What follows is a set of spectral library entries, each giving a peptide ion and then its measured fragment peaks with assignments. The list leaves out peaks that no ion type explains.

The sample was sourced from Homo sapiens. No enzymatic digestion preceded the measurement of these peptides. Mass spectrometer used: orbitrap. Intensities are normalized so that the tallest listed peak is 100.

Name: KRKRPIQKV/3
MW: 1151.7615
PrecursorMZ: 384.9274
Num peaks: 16
112.087 16 immonium R-NH3
118.086 27 y1
268.177 11 b2-NH3
285.203 13 b2
381.758 10 b6-NH3^2
487.324 7 y4
552.373 7 b4-NH3
751.540 74 a6
762.514 8 b6-NH3
779.533 39 b6
879.599 73 a7
890.567 48 b7-NH3
907.594 87 b7
1018.664 24 b8-NH3
1035.678 100 b8
1152.774 47 p
Certainty: almost certain, 99%

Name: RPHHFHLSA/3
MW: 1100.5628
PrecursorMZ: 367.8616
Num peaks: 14
110.071 100 immonium H
120.081 18 immonium F
177.087 11 y2
237.135 4 b2-NH3
254.161 28 b2
338.178 3 b5^2
373.210 10 b3-H2O
391.219 8 b3
422.192 4 HHF internal
528.279 36 b4
647.352 27 a5
675.347 46 b5
784.410 61 a6
812.406 19 b6
Certainty: almost certain, 99%